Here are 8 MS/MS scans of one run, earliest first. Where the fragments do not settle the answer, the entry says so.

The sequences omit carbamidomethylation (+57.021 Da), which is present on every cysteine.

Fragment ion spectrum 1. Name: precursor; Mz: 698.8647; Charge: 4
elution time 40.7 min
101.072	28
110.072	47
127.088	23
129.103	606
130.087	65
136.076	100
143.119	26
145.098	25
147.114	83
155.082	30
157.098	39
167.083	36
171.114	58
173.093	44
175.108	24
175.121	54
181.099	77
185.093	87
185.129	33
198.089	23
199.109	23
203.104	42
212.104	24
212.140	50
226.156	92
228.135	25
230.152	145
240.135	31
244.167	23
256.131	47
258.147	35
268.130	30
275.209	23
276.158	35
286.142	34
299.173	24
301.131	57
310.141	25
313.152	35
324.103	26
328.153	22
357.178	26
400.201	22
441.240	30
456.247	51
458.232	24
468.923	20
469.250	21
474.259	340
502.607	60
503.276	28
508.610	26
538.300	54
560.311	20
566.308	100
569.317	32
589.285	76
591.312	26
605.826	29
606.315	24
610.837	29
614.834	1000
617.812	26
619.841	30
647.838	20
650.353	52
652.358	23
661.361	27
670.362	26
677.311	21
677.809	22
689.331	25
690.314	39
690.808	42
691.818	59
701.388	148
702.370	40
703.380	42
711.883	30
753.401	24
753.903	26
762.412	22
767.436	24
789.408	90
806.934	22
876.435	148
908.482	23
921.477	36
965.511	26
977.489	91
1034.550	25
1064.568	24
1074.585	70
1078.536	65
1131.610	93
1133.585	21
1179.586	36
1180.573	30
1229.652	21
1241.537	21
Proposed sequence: TKPKPNTPTTATTTTATTTSSIDPTEK selected as M+1 (99%)
Bonds covered: 15 of 26 | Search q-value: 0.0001
Annotated peaks:
| m/z | ion |
|---|---|
| 129.103 | y1-H2O |
| 130.087 | y1-NH3 |
| 147.114 | y1 |
| 212.140 | b2-H2O |
| 230.152 | b2 |
| 258.147 | y2-H2O |
| 276.158 | y2 |
| 286.142 | y5-H2O++ |
| 310.141 | PTE-H2O internal |
| 313.152 | PNT internal |
| 328.153 | PTE internal |
| 456.247 | y4-H2O |
| 474.259 | y4 |
| 538.300 | b16+++ |
| 560.311 | b11-H2O++ |
| 569.317 | b11++ |
| 589.285 | y5 |
| 610.837 | b12-H2O++ |
| 619.841 | b12++ |
| 661.361 | b13-H2O++ |
| 670.362 | b13++ |
| 702.370 | y6 |
| 711.883 | b14-H2O++ |
| 762.412 | b15-H2O++ |
| 767.436 | b7 |
| 789.408 | y7 |
| 806.934 | b16++ |
| 876.435 | y8 |
| 977.489 | y9 |
| 1078.536 | y10 |
| 1179.586 | y11 |

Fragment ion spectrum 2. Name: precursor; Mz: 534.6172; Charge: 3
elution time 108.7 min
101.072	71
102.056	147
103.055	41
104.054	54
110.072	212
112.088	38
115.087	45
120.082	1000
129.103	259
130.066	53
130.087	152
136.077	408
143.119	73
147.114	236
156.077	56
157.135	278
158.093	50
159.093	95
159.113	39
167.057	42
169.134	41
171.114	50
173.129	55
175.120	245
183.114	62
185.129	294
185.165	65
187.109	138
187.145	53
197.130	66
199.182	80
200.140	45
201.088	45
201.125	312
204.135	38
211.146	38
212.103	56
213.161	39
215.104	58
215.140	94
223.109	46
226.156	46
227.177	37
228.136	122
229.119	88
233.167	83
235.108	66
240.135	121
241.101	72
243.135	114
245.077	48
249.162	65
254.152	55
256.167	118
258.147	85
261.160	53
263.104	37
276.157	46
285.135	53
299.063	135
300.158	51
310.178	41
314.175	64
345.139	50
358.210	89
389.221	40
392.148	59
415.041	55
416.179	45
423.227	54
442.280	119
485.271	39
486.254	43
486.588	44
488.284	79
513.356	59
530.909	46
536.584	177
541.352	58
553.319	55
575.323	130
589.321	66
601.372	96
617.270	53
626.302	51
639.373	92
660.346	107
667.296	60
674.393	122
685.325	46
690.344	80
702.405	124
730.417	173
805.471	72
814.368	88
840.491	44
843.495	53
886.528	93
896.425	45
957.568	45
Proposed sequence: KPYSVVLFDEFEK selected as M+1 (98%)
Bonds covered: 9 of 12 | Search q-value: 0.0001
Annotated peaks:
| m/z | ion |
|---|---|
| 102.056 | Imm-E |
| 120.082 | Imm-F |
| 129.103 | y1-H2O |
| 130.087 | y1-NH3 |
| 136.077 | Imm-Y |
| 147.114 | y1 |
| 226.156 | b2 |
| 258.147 | y2-H2O |
| 276.157 | y2 |
| 389.221 | b3 |
| 392.148 | FDE internal |
| 423.227 | y3 |
| 575.323 | b5 |
| 667.296 | y5 |
| 674.393 | b6 |
| 814.368 | y6 |

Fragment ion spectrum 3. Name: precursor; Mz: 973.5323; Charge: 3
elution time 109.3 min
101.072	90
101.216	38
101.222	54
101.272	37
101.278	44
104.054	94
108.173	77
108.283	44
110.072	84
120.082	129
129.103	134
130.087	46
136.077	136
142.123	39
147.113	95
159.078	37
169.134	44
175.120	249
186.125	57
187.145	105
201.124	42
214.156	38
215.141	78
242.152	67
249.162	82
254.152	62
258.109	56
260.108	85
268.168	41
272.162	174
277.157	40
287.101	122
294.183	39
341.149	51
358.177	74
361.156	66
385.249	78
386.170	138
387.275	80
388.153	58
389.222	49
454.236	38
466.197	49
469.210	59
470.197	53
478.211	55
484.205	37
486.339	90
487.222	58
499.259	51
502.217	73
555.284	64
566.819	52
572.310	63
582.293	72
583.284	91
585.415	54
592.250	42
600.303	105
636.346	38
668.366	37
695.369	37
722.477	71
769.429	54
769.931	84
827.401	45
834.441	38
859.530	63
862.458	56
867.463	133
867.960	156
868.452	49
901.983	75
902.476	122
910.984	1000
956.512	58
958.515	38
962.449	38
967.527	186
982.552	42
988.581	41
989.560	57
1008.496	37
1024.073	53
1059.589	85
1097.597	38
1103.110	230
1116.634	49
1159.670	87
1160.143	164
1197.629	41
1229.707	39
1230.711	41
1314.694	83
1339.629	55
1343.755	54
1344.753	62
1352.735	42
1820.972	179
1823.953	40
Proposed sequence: LTN(deam)GNVISALIPGEGHNLQEHHVVLVR selected as M+1 (85%); LTNGN(deam)VISALIPGEGHNLQEHHVVLVR selected as M+1 (5%)
Bonds covered: 19 of 26
Annotated peaks, taking the likeliest candidate:
| m/z | ion |
|---|---|
| 101.072 | Imm-Q |
| 110.072 | Imm-H |
| 159.078 | SA internal |
| 175.120 | y1 |
| 187.145 | a2 |
| 201.124 | IS internal |
| 214.156 | LQ-CO internal |
| 215.141 | b2 |
| 242.152 | LQ internal |
| 254.152 | ISA-H2O internal |
| 258.109 | QE internal |
| 268.168 | IPG internal |
| 272.162 | ISA internal |
| 287.101 | N(deam)GN internal |
| 341.149 | PGEG internal |
| 385.249 | ISAL internal |
| 386.170 | N(deam)GNV internal |
| 387.275 | y3 |
| 478.211 | PGEGH internal |
| 484.205 | b5-NH3 |
| 486.339 | y4 |
| 572.310 | a6 |
| 582.293 | b6-H2O |
| 583.284 | b6-NH3 |
| 585.415 | y5 |
| 592.250 | PGEGHN internal |
| 600.303 | b6 |
| 695.369 | b7-H2O |
| 722.477 | y6 |
| 769.429 | y13++ |
| 769.931 | y13++ isotope |
| 859.530 | y7 |
| 862.458 | y15++ |
| 901.983 | y16-H2O++ |
| 902.476 | y16-NH3++ |
| 910.984 | y16++ |
| 956.512 | b19-H2O++ |
| 958.515 | y17-H2O++ |
| 967.527 | y17++ |
| 988.581 | y8 |
| 1024.073 | y18++ |
| 1059.589 | y19++ |
| 1103.110 | y20++ |
| 1116.634 | y9 |
| 1229.707 | y10 |
| 1230.711 | y10 isotope |
| 1343.755 | y11 |
| 1344.753 | y11 isotope |
| 1820.972 | y16 |

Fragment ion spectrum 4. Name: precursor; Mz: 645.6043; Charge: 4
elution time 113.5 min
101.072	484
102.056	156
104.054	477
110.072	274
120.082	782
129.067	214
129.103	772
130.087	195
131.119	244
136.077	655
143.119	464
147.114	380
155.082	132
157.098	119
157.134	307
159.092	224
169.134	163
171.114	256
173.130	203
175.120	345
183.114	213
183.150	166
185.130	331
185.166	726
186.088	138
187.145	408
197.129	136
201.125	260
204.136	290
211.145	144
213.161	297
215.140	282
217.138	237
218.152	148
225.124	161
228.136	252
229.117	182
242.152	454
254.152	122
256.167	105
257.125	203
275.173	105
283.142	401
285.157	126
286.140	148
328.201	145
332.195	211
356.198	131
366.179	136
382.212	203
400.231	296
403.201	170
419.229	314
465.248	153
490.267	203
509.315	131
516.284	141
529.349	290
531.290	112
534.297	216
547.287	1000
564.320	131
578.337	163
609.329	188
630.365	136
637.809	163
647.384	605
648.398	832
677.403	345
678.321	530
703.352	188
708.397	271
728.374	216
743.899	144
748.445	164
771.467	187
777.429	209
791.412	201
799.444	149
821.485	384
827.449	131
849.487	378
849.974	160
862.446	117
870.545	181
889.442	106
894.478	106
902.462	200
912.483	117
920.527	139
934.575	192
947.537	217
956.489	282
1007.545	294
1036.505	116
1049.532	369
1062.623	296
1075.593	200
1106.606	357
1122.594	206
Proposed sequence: VILDHVSGWVKPGQVTALMGASGAGK selected as M+1 (98%)
Bonds covered: 14 of 25 | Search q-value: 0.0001
Annotated peaks:
| m/z | ion |
|---|---|
| 101.072 | Imm-Q |
| 104.054 | Imm-M |
| 110.072 | Imm-H |
| 129.103 | y1-H2O |
| 130.087 | y1-NH3 |
| 147.114 | y1 |
| 159.092 | Imm-W |
| 185.166 | a2 |
| 186.088 | GAG internal |
| 204.136 | y2 |
| 213.161 | b2 |
| 275.173 | y3 |
| 283.142 | PGQ internal |
| 285.157 | GQV internal |
| 332.195 | y4 |
| 366.179 | LDH internal |
| 382.212 | PGQV internal |
| 419.229 | y5 |
| 465.248 | LDHV internal |
| 490.267 | y6 |
| 547.287 | y7 |
| 578.337 | b5 |
| 677.403 | b6 |
| 777.429 | y17-H2O++ |
| 791.412 | y9 |
| 799.444 | b15-H2O++ |
| 849.974 | b16-H2O++ |
| 862.446 | y10 |
| 1007.545 | b9 |
| 1106.606 | b10 |

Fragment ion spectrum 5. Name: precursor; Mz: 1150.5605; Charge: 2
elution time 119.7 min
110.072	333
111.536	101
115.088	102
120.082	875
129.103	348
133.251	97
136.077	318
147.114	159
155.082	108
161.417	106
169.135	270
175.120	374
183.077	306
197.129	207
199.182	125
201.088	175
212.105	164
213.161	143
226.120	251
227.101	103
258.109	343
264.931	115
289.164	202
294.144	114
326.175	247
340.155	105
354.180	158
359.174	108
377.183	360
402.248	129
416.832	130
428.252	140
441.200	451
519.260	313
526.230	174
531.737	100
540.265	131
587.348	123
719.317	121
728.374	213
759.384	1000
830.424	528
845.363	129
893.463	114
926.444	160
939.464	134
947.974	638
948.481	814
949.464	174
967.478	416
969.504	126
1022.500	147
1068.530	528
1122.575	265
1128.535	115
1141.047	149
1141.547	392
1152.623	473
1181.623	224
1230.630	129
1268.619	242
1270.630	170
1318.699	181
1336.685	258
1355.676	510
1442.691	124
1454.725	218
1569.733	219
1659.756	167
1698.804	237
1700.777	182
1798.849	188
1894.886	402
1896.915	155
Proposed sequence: EAGFPVEDVSSITHAPEMLGGR selected as M+1 (99%)
Bonds covered: 14 of 21 | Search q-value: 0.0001
Annotated peaks:
| m/z | ion |
|---|---|
| 110.072 | Imm-H |
| 120.082 | Imm-F |
| 169.135 | PV-CO internal |
| 175.120 | y1 |
| 183.077 | b2-H2O |
| 197.129 | PV internal |
| 201.088 | b2 |
| 227.101 | PE internal |
| 258.109 | b3 |
| 289.164 | y3 |
| 359.174 | MLGG internal |
| 402.248 | y4 |
| 441.200 | PVED internal |
| 540.265 | PVEDV internal |
| 759.384 | y7 |
| 830.424 | y8 |
| 845.363 | b8 |
| 939.464 | y18-NH3++ |
| 947.974 | y18++ |
| 948.481 | y18++ isotope |
| 949.464 | y9-H2O |
| 967.478 | y9 |
| 1068.530 | y10 |
| 1141.047 | p-H2O++ |
| 1141.547 | p-NH3++ |
| 1181.623 | y11 |
| 1355.676 | y13 |
| 1698.804 | y16 |

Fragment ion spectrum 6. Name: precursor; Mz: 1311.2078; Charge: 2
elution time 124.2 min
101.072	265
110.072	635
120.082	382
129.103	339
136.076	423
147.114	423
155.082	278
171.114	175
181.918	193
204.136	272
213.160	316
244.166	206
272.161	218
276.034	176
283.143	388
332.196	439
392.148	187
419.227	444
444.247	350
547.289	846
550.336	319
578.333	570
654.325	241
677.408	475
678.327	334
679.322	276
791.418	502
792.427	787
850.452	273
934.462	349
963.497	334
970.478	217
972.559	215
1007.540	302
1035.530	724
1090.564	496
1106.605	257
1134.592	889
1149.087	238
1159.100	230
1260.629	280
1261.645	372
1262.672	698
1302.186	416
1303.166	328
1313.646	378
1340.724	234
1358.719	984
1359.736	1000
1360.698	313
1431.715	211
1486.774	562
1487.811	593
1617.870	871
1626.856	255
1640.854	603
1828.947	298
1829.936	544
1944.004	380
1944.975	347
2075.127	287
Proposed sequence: VILDHVDGWVKPGQITALMGASGAGK selected as M+1 (99%)
Bonds covered: 17 of 25 | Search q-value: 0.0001
Annotated peaks:
| m/z | ion |
|---|---|
| 101.072 | Imm-Q |
| 110.072 | Imm-H |
| 129.103 | y1-H2O |
| 147.114 | y1 |
| 155.082 | PG internal |
| 204.136 | y2 |
| 213.160 | b2 |
| 283.143 | PGQ internal |
| 332.196 | y4 |
| 419.227 | y5 |
| 547.289 | y7 |
| 550.336 | a5 |
| 578.333 | b5 |
| 677.408 | b6 |
| 678.327 | y8 |
| 791.418 | y9 |
| 792.427 | b7 |
| 963.497 | y11 |
| 1007.540 | a9 |
| 1035.530 | b9 |
| 1090.564 | y22++ |
| 1106.605 | a10 |
| 1134.592 | b10 |
| 1261.645 | y14 |
| 1262.672 | b11 |
| 1302.186 | p-NH3++ |
| 1340.724 | y15-H2O |
| 1358.719 | y15 |
| 1359.736 | b12 |
| 1640.854 | b15-NH3 |
| 1828.947 | y19 |
| 1829.936 | y19 isotope |
| 1944.004 | y20 |

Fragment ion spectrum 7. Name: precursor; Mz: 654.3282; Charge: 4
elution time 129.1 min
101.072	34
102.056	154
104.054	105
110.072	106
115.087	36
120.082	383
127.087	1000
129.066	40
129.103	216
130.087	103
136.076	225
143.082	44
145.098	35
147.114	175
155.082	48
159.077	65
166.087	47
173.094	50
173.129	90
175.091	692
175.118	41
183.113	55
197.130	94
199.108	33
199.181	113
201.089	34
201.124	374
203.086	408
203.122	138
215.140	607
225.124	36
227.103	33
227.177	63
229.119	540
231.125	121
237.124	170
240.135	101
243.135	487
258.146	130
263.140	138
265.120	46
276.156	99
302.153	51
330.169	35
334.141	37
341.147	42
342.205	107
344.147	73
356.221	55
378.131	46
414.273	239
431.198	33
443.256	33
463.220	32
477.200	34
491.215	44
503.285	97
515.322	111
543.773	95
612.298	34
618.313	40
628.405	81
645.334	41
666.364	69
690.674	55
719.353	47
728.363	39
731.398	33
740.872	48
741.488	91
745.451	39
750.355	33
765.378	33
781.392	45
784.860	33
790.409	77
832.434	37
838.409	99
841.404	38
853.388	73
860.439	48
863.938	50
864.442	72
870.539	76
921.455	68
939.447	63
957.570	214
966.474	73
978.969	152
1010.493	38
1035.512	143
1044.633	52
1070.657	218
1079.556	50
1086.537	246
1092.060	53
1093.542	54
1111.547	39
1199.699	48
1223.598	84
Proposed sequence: AMVEILDDFVEKHPEELDNIEK selected as M+1 (99%)
Bonds covered: 17 of 21 | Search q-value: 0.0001
Annotated peaks:
| m/z | ion |
|---|---|
| 102.056 | Imm-E |
| 104.054 | Imm-M |
| 110.072 | Imm-H |
| 120.082 | Imm-F |
| 129.103 | y1-H2O |
| 130.087 | y1-NH3 |
| 147.114 | y1 |
| 175.091 | a2 |
| 203.086 | b2 |
| 258.146 | y2-H2O |
| 276.156 | y2 |
| 302.153 | b3 |
| 342.205 | VEI internal |
| 344.147 | LDD internal |
| 356.221 | EIL internal |
| 378.131 | DDF internal |
| 431.198 | b4 |
| 477.200 | DDFV internal |
| 491.215 | LDDF internal |
| 503.285 | y4 |
| 543.773 | y9++ |
| 612.298 | y10++ |
| 618.313 | y5 |
| 690.674 | y17+++ |
| 731.398 | y6 |
| 740.872 | y12++ |
| 790.409 | y13++ |
| 860.439 | y7 |
| 863.938 | y14++ |
| 864.442 | y14++ isotope |
| 921.455 | y15++ |
| 978.969 | y16++ |
| 1035.512 | y17++ |
| 1086.537 | y9 |
| 1092.060 | y18++ |
| 1223.598 | y10 |

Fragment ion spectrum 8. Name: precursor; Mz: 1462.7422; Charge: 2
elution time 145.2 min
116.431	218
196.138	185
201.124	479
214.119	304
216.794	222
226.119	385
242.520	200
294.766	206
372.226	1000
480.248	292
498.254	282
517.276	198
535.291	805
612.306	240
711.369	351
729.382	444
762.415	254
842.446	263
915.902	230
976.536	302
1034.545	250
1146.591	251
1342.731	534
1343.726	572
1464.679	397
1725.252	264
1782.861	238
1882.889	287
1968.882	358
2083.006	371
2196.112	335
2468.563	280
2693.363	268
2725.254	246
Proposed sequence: no confident match

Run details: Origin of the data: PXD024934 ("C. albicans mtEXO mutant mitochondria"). The sample analysed here came from Candida albicans. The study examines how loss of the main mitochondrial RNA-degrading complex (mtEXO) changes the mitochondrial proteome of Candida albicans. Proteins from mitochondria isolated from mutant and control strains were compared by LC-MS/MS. Experimental condition: material: isolated mitochondria; extract: FASP trypsin digest. The proteins were cleaved with trypsin. Which instrument and fragmentation? LTQ Orbitrap Elite and HCD.